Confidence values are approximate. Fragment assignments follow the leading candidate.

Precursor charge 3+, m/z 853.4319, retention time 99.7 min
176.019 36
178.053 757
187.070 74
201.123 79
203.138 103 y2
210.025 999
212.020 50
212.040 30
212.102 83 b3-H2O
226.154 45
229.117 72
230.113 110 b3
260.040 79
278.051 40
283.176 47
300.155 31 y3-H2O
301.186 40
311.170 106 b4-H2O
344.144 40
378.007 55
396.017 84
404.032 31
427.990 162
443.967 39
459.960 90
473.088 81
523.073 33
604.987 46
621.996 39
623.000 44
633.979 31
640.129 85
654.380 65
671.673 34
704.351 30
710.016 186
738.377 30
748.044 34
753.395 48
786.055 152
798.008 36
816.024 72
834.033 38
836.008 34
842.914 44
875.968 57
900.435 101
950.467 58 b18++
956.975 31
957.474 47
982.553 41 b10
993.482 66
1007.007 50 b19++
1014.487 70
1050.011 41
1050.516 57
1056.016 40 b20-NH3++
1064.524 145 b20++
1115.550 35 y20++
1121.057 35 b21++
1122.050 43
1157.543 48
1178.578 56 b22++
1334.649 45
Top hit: AASVPKVETVKSDNKDDDIDIDAI (very likely)
Mods: none
Elemental formula: C108H180N28O43
Monoisotopic mass: 2557.2759 Da
Mass error: -0.8 ppm
Share of listed intensity explained: 16%
Cleavages seen: 8 of 23
From protein: Eukaryotic translation initiation factor 5 (EIF5, P55010)
Location: 408-431
Taxon: Homo sapiens
Observed mass: 2557.274 Da
Stretches of unproven order: A1-S3, P5-V10, K11-D18, A23-I24

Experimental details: Species in the dataset: Homo sapiens and Mus musculus. The proteins underwent trypsin digestion. The measurements were made on Q Exactive.